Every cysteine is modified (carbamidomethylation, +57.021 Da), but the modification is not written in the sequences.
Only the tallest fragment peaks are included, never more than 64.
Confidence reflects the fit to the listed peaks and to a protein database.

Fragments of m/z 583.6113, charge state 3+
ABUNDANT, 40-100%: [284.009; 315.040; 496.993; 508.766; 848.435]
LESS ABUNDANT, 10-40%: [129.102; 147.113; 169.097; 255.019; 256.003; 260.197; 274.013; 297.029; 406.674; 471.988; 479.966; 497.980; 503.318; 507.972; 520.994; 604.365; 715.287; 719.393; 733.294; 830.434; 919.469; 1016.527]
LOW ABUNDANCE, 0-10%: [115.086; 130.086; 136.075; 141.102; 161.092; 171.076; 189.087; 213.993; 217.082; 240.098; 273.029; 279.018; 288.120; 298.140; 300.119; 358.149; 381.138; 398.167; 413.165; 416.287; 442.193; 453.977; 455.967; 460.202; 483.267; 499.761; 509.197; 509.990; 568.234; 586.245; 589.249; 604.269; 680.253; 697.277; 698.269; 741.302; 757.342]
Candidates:
- TSEQTGEPAEDTSGVIK (secure, 99%)
Modifications: none; Calculated monoisotopic mass: 1747.8112 Da; Mass error: +0.5 ppm; Bond coverage: 10 of 16; Observed mass: 1747.812 Da
Peaks accounted for: y1 (147.113), y2 (260.197), y4 (416.287), y5 (503.318), y6 (604.365), y7 (719.393), y8 (848.435), y9 (919.469), y10 (1016.527), y10++ (508.766), b2 (189.087), b7 (733.294), y1-H2O (129.102), y1-NH3 (130.086), y10-H2O++ (499.761), b2-H2O (171.076), b3-H2O (300.119), b6-H2O (586.245), b7-H2O (715.287), a2 (161.092), internal TGE (288.120), internal EPA (298.140), internal PAED (413.165)

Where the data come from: The sample is from Homo sapiens. Protein cleavage by trypsin. The experiment used HCD for fragmentation.